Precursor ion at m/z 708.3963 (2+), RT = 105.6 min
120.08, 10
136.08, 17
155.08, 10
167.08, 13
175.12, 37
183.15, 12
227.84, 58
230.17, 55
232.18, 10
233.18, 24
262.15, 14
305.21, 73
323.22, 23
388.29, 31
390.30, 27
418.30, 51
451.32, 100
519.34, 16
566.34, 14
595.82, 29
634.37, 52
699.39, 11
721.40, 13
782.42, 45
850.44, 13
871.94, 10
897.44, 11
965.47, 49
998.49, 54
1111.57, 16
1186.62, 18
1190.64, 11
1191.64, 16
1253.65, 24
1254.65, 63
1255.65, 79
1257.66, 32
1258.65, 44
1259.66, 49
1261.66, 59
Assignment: [TMTpro]-ITDSEDK[TMTpro] 0.99
Modified residues: a TMTpro tag on the N-terminus and a TMTpro tag on K7; Precursor error: -1.4 ppm; Intensity explained: 41%; Backbone bonds with an ion: 6 of 6; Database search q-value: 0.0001; Species: Homo sapiens; Precursor neutral mass: 1414.778 Da; Order taken from the database: none
Peak labels: 305.21: tag ion, 390.30: a1, 418.30: b1, 451.32: y1, 519.34: b2, 566.34: y2, 634.37: b3, 699.39: prec-H2O++, 721.40: b4, 782.42: y4, 850.44: b5, 897.44: y5, 965.47: b6, 998.49: y6

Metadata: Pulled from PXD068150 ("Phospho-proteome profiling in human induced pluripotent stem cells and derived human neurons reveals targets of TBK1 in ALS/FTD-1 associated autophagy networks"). Sample source (organism): Homo sapiens. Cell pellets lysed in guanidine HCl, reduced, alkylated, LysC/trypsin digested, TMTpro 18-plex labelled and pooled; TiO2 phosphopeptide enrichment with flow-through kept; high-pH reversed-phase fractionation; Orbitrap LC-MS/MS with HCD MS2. Sample details: method: TMTpro 18-plex, Orbitrap HCD MS2. Proteins were cut into peptides with trypsin. These are HCD spectra.